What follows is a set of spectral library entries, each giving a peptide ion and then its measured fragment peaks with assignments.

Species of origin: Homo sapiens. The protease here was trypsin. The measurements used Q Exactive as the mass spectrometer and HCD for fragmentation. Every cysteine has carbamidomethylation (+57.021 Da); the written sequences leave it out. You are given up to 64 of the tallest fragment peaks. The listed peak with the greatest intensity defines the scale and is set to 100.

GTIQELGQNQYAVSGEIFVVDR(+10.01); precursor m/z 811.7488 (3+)
101.072(26) immonium Q
102.055(12) immonium E
104.053(8)
110.072(8)
120.081(53) immonium F
129.102(11)
136.076(100) immonium Y
137.116(14)
143.118(15) internal-LG-CO
147.113(11)
155.128(8)
159.077(9) b2
171.113(11) internal-LG
185.127(61) y1
186.087(14) internal-GQ
187.071(10) internal-GE
199.180(10)
200.140(9)
201.123(8)
207.112(15) internal-YA-CO
215.139(18) internal-TI
227.176(7)
233.164(10) internal-IF-CO
235.106(12) internal-YA
242.149(20) internal-IQ
243.109(14) internal-QN
243.134(14) internal-EL
246.128(8)
254.150(25) b3-H2O
258.108(11) internal-QE
261.159(9) internal-IF
272.159(9) b3
274.101(13) internal-SGE
298.139(10)
299.173(7) internal-LGQ
300.156(36) y2
371.194(10) internal-IQE
399.224(17) y3
400.218(7) b4
413.207(10)
494.224(8)
498.292(23) y4
529.262(12) b5
624.341(9) b6-H2O
642.346(11) b6
645.360(50) y5
686.347(12)
758.444(28) y6
759.458(9)
760.375(8)
787.391(13)
790.419(8)
887.494(10) y7
903.504(8)
904.523(7)
918.432(11)
944.510(43) y8
1030.524(7)
1031.540(87) y9
1069.528(9) b10
1070.513(8)
1130.610(34) y10
1201.643(34) y11
1364.717(10) y12
P(correct): 0.99

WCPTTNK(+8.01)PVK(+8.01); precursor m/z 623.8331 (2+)
101.071(6)
102.055(5)
110.071(15)
120.080(20)
127.086(5)
129.102(37)
130.065(14)
132.080(6)
133.043(9) immonium C(cam)
137.103(9)
137.116(41) y1-H2O
155.081(12)
155.127(15) y1
156.080(17)
159.091(100) immonium W
159.111(14)
169.133(5)
170.059(7)
171.112(12)
175.118(9)
185.091(5)
185.127(6)
187.086(13)
195.112(11)
199.107(13)
200.102(7)
204.112(35)
212.136(6)
213.032(6)
226.119(6)
227.102(6)
228.113(15)
234.133(8)
240.047(6)
243.058(6)
247.089(25)
251.158(8)
272.170(7)
282.144(9)
302.095(24)
319.121(33) a2
330.089(12)
347.116(25) b2
351.247(17) y3
352.204(8) internal-TNK(+8.01)
414.194(8) internal-PTTN
450.777(11) y8++
487.354(7) y4
488.245(6)
530.794(6) y9++
533.277(6)
550.305(26) internal-PTTNK(+8.01)
618.341(6)
702.449(10) y6
746.426(7)
802.419(7)
803.499(9) y7
845.373(10)
853.437(6)
881.483(11)
882.532(8) y8-H2O
899.544(11)
900.544(80) y8
1009.538(6)
P(correct): 0.99

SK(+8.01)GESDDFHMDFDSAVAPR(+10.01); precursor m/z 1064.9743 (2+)
110.072(32) immonium H
120.081(25) immonium F
120.095(5)
129.103(12)
136.076(5)
137.116(83)
147.114(5)
155.128(7)
175.119(6)
185.128(21) y1
224.149(18) b2
263.159(4) b3-H2O
264.155(26)
281.171(4) b3
282.180(57) y2
285.134(4) internal-FH
304.166(12)
312.156(5)
335.193(14)
351.176(5)
353.217(52) y3
410.210(7) b4
452.288(14) y4
523.326(4) y5
594.263(5) b6-H2O
610.354(100) y6
612.271(8) b6
628.294(14) y11++
700.361(5)
701.836(7) y12++
702.348(7)
725.384(17) y7
727.296(28) b7
760.306(5) b13++
844.432(5)
847.422(7)
860.356(13) y15++
872.448(55) y8
902.534(14)
944.546(7)
945.537(6)
953.401(29) y17++
983.424(10) a9
987.473(52) y9
988.493(22)
993.555(21)
1004.555(6)
1011.421(32) b9
1021.475(5) y18++
1034.586(7)
1055.959(22) parent-H2O++
1056.468(31) parent-NH3++
1118.519(77) y10
1120.509(8)
1142.457(7) b10
1143.474(7)
1255.577(63) y11
1257.559(26)
1402.646(28) y12
1404.595(7)
1499.695(14)
1517.655(15) y13
1519.594(13) b13
1719.716(6) y15
P(correct): 0.99

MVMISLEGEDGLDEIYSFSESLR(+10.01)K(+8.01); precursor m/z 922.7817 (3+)
102.055(3) immonium E
104.053(29) immonium M
136.075(4) immonium Y
158.100(19)
172.115(5)
173.128(14) internal-IS-CO
187.071(3) internal-EG
201.123(13) internal-IS
203.121(84) a2
217.136(24) internal-MI-CO
231.116(100) b2
233.110(3)
243.133(5) internal-LE
245.076(5) internal-ED
245.131(12) internal-MI
286.139(3) internal-DGL
296.197(3)
302.096(3) internal-GED
314.152(12) internal-MIS-H2O
317.135(8)
321.236(5) y2
330.165(7) internal-SLE
332.163(10) internal-MIS
362.156(41) b3
364.153(4)
401.164(3) internal-DGLD
413.221(9)
415.179(3) internal-EDGL
427.238(3)
444.207(3)
447.243(4) a4
470.153(5)
475.239(4) b4
521.351(10) y4
530.209(3)
544.260(5) b5-H2O
562.266(3) b5
650.397(5) y5
698.261(3)
716.268(3)
737.426(16) y6
831.426(5) y14++
884.494(12) y7
888.937(3) y15++
953.484(4)
971.526(27) y8
981.973(13) y17++
998.476(4)
1037.491(6) y18-H2O++
1037.975(3) y18-NH3++
1046.492(10) y18++
1103.034(6) y19++
1116.571(4) y9-H2O
1133.596(5)
1134.587(40) y9
1146.552(15) y20++
1203.089(3) y21++
1247.669(13) y10
1268.614(3) y22++
1376.715(9) y11
1491.735(13) y12
1661.850(6) y14
1662.831(4)
1776.865(3) y15
P(correct): 0.99